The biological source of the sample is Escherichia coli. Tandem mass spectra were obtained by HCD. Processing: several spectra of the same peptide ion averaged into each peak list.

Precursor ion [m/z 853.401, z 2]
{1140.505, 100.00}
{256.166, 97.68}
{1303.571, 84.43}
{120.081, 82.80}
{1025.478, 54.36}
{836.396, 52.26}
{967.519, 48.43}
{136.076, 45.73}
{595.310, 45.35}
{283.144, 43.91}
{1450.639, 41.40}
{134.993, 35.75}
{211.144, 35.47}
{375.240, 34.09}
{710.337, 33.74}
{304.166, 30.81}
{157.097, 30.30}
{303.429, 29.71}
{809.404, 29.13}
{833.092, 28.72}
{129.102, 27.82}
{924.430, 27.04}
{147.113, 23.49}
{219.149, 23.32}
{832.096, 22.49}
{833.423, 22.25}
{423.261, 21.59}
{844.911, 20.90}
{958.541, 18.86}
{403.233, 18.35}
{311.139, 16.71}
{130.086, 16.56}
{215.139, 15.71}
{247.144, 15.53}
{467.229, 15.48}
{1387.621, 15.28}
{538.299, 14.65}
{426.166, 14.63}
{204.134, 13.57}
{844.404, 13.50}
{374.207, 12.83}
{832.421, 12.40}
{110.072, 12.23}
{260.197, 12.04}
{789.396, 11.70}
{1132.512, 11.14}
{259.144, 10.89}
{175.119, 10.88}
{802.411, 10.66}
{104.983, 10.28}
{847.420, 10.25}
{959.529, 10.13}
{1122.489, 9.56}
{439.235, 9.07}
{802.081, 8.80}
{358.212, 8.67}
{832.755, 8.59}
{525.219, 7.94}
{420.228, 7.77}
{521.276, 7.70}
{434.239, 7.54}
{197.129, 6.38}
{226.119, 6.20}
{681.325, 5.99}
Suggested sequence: VGVFYDTDVDGDYLK
Probability correct: 0.99
Fragment assignments: 1140.505 [y10], 256.166 [b3], 1303.571 [y11], 120.081 [immonium F], 1025.478 [y9], 136.076 [immonium Y], 595.310 [y5], 283.144 [FY-CO internal], 1450.639 [y12], 375.240 [a4], 710.337 [y6], 304.166 [GVF internal], 157.097 [b2], 809.404 [y7], 129.102 [a2], 924.430 [y8], 147.113 [y1], 219.149 [VF-CO internal], 423.261 [y3], 844.911 [p-H2O++ isotope], 403.233 [b4], 311.139 [FY internal], 130.086 [y1-NH3], 247.144 [VF internal], 467.229 [GVFY internal], 426.166 [FYD internal], 844.404 [p-H2O++], 260.197 [y2], 1122.489 [y10-H2O], 681.325 [b6]